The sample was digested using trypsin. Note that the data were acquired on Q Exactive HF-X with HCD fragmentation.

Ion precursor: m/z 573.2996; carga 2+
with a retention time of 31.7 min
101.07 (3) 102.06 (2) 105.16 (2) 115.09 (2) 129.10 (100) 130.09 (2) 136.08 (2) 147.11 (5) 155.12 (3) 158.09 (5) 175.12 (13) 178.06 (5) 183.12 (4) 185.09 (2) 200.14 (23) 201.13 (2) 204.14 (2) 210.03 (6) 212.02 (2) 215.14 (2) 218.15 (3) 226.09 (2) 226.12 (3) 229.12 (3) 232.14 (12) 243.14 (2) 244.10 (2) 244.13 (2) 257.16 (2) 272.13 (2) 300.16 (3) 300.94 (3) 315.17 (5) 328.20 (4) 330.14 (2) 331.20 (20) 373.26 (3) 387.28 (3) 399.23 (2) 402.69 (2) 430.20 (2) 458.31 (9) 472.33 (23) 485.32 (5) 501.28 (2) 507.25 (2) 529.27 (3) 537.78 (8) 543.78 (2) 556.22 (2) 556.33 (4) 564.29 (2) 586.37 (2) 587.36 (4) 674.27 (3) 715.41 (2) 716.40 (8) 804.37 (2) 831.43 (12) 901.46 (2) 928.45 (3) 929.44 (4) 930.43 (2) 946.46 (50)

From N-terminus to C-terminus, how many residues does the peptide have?
10 residues long.

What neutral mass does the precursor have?
1144.585 Da, calculated as (m/z − 1.00728) × 2.

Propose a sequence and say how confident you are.
AKN[+0.9840]DEDVRVV (99%)

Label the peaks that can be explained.
E immonium = 102.06; b2-NH3 = 183.12; b2 = 200.14; b3 = 315.17; y3 = 373.26; b4 = 430.20; y4 = 472.33; y9-NH3^2 = 529.27; y9^2 = 537.78; parent-H2O^2 = 564.29; y5 = 587.36; b6 = 674.27; y6 = 716.40; y7 = 831.43; y8-H2O = 928.45; b8 = 929.44; y8 = 946.46

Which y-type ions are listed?
y3, y4, y5, y6, y7, y8 and y9.

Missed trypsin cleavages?
Missed cleavage count: 2; located after K2 and R8.

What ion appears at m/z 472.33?
The peak at m/z 472.33 is assigned to y4, which represents the last 4 residues (VRVV), charge 1+.